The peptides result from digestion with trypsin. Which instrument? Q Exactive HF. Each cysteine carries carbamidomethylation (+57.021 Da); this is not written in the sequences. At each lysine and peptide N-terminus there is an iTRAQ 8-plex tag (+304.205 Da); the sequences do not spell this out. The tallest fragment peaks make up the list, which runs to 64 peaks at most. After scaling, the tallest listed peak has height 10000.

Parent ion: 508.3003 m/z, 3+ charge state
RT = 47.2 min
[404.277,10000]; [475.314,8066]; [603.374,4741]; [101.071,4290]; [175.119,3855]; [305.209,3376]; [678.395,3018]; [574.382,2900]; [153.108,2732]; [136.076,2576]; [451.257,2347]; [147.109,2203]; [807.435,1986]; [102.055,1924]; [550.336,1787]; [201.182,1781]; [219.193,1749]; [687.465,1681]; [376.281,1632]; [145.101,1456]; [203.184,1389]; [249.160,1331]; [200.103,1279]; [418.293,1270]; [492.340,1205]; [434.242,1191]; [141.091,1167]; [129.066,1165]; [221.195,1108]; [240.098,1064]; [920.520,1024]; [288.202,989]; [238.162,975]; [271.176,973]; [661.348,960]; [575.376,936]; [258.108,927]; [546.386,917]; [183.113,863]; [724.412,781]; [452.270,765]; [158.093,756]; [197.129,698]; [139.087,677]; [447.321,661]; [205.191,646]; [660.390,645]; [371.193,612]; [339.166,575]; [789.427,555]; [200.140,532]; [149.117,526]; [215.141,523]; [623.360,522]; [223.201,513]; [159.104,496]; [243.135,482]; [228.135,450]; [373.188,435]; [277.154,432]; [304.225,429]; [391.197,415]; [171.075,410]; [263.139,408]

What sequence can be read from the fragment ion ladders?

The precursor at m/z 508.3003, charge 3+, has a neutral mass of 1521.879 Da.

We read the y series from the C-terminus, starting from water plus a proton (19.018):
y1 175.119: +156.101 = R
y2 288.202: +113.083 = L/I
y4 550.336: +262.134 = a gap that fits V + Y (order open)
y5 678.395: +128.059 = Q
y6 807.435: +129.040 = E
y7 920.520: +113.085 = L/I
End of the y ladder to MH+: 602.37 = a gap (residues unknown)

Here is the b series, read from the N-terminus and starting from a proton (1.007):
b1 404.277: +403.270 = V with the terminal +304.21
b2 475.314: +71.037 = A
b3 603.374: +128.060 = Q

Together the steps give VAQLEQ(262.134 Da)LR, with each open stretch written as its mass. L is written for L/I.

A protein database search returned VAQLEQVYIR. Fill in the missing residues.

VY accounts for the 262.134 gap (calc. 262.132).
Its calculated mass is 1521.882 Da, and the precursor gives 1521.879.

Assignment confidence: 0.99
Assignments: y1+ 175.119, y2+ 288.202, y4+ 550.336, y5+ 678.395, y6+ 807.435, y7+ 920.520, b1+ 404.277, b2+ 475.314, b3+ 603.374, y1-NH3+ 158.093, y2-NH3+ 271.176, y3-NH3+ 434.242, y6-H2O+ 789.427, a1+ 376.281, a2+ 447.321, a3+ 575.376, AQ internal 200.103, QV-CO internal 200.140, QV internal 228.135, EQ-H2O internal 240.098, LE internal 243.135, YI-CO internal 249.160, EQ internal 258.108, VY internal 263.139, YI internal 277.154, QLE internal 371.193, QVY internal 391.197, imm Q 101.071, imm E 102.055, imm Y 136.076